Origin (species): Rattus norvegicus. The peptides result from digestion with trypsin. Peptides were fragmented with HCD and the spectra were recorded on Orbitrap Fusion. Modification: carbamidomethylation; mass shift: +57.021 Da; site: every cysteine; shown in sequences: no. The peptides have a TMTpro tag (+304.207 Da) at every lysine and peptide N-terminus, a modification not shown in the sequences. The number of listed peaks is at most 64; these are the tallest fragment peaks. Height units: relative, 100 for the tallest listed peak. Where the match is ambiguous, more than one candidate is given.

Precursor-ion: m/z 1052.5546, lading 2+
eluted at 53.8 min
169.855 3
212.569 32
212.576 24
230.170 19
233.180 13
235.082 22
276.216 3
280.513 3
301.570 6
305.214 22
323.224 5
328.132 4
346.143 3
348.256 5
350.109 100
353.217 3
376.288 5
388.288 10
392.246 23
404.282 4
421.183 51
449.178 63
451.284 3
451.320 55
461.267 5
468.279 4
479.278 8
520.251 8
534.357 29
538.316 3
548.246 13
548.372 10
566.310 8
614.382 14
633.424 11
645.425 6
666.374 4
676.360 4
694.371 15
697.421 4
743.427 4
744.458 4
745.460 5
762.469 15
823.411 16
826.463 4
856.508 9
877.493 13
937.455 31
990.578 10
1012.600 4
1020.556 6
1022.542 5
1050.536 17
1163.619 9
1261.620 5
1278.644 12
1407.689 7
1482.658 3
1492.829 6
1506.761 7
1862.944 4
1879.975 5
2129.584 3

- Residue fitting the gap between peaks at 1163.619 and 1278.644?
  The observed gap, 115.025, agrees with the residue mass of aspartate (D), 115.027.

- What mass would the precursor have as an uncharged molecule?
  The m/z less the proton mass (1.00728), all multiplied by 2, is 2103.095 Da.

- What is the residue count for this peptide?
  13 amino acid residues.

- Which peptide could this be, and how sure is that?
  SSSQENLLDEVM(ox)K
Match probability: 99%

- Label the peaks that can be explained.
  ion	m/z
y1	451.320
y3	697.421
y4	826.463
b1	392.246
b2	479.278
b3	566.310
b4	694.371
b5	823.411
b6	937.455
b7	1050.536
b8	1163.619
b9	1278.644
b10	1407.689
b11	1506.761
y2-CH4SO	534.357
y3-CH4SO	633.424
y4-CH4SO	762.469
y5-CH4SO	877.493
y6-CH4SO	990.578
b2-H2O	461.267
b4-H2O	676.360
b9-NH3	1261.620
a2	451.284
a3	538.316
a4	666.374
a7	1022.542
precursor-CH4SO++	1020.556
whole tag	305.214

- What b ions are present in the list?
  b1, b2, b3, b4, b5, b6, b7, b8, b9, b10 and b11.